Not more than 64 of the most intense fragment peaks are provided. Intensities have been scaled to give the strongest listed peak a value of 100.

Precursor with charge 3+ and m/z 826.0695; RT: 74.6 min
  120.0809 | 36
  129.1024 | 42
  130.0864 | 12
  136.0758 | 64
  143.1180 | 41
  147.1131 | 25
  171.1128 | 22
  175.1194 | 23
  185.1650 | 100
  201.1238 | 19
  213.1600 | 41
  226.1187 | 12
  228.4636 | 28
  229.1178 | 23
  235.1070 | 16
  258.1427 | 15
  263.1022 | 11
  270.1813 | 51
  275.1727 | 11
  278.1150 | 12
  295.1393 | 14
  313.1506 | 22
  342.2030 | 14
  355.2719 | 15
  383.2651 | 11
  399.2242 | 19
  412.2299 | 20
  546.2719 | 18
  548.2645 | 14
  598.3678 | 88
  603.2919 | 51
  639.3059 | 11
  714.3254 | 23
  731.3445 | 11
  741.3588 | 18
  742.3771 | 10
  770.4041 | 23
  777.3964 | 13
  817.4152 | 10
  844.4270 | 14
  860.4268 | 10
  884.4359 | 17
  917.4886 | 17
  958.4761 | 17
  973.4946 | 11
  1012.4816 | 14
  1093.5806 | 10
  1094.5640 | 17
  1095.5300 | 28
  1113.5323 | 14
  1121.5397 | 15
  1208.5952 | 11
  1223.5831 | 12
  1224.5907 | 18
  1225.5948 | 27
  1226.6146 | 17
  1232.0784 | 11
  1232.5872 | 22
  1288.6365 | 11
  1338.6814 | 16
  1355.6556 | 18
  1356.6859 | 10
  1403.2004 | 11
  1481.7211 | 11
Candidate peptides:
1. DFLSHGLNQTLEYNLQGPGNMK [0.99]
Mods: none | Calculated mass: 2475.1853 Da | Error: +0.6 ppm | Share of listed intensity explained: 34% | Organism: Homo sapiens | Observed mass: 2475.187 Da
Labelled peaks: 147.1131 -> y1; 546.2719 -> y5; 603.2919 -> y6; 731.3445 -> y7; 844.4270 -> y8; 958.4761 -> y9; 1121.5397 -> y10; 263.1022 -> b2; 1012.4816 -> b9; 1113.5323 -> b10; 1226.6146 -> b11; 1355.6556 -> b12; 129.1024 -> y1-H2O; 130.0864 -> y1-NH3; 714.3254 -> y7-NH3; 1095.5300 -> b10-H2O; 548.2645 -> b10-H2O^2; 1208.5952 -> b11-H2O; 235.1070 -> a2; 120.0809 -> F immonium; 136.0758 -> Y immonium

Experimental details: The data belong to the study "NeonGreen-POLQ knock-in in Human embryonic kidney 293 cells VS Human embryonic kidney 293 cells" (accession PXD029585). Organism: Homo sapiens. Sample conditions: strain: HEK-293T; material: nuclear extract; extract: mNeonGreen-Trap immunoprecipitation. Proteolysis: trypsin. The measurements used Orbitrap Exploris 480 as the mass spectrometer and HCD for fragmentation.